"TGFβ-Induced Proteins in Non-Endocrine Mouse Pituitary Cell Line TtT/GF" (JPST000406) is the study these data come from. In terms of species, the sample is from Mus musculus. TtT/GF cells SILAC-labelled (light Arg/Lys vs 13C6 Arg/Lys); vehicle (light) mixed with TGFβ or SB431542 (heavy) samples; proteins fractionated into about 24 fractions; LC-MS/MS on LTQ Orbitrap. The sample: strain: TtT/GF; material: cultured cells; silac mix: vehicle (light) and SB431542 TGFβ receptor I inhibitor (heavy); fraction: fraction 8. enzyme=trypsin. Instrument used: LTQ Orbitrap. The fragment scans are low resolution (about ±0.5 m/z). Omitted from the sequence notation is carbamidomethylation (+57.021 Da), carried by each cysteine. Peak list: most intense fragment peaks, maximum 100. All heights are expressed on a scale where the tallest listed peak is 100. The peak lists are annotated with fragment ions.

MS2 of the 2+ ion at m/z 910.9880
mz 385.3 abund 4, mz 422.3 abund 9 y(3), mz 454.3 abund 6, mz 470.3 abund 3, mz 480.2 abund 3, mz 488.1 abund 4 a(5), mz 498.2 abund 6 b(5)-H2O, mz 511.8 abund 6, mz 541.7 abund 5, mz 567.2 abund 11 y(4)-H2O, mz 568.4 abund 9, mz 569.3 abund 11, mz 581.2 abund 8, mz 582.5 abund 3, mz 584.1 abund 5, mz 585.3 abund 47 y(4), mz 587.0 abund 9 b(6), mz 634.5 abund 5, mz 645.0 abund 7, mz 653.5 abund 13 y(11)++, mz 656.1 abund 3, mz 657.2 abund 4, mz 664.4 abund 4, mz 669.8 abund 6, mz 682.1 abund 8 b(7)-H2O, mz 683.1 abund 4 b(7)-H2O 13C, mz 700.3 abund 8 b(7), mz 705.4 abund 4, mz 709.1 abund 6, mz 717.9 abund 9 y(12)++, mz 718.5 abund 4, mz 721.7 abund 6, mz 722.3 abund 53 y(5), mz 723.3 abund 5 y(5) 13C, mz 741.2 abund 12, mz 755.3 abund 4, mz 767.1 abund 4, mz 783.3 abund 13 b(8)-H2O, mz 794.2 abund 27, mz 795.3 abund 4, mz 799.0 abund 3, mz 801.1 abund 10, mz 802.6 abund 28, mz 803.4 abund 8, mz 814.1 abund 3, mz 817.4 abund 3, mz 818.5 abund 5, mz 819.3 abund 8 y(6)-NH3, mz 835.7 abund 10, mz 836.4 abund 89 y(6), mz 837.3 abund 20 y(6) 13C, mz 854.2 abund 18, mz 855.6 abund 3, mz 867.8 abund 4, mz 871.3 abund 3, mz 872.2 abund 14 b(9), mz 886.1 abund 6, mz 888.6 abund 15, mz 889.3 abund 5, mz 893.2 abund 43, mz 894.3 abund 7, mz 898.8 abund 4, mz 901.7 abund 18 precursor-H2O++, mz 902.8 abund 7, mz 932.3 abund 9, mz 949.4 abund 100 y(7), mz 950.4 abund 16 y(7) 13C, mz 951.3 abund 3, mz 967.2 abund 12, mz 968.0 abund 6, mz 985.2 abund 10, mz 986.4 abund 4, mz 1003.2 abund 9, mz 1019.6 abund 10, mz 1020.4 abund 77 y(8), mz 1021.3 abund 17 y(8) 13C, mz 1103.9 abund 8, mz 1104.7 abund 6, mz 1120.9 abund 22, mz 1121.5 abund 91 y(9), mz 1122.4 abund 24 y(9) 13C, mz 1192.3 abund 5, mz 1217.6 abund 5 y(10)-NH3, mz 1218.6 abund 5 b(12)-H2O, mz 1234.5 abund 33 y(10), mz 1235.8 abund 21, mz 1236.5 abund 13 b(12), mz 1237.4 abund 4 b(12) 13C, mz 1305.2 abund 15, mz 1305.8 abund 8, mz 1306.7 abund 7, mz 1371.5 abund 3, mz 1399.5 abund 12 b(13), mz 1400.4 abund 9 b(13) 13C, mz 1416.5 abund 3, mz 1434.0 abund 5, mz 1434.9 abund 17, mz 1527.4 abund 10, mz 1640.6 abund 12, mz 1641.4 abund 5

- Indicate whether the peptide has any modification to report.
  Yes. To report: a heavy SILAC label on R16.

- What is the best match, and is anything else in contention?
  TDAVEALTALNHYQIR[+6.0201] 99%

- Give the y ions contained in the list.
  y3, y4, y5, y6, y7, y8, y9, y10, y11 and y12.

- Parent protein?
  Heterogeneous nuclear ribonucleoprotein L-like (Hnrnpll, Q921F4), residues 556 to 571.

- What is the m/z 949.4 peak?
  m/z 949.4 is identified as y(7), representing the last 7 residues (LNHYQIR), charge 1+.

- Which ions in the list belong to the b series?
  b6, b7, b9, b12 and b13.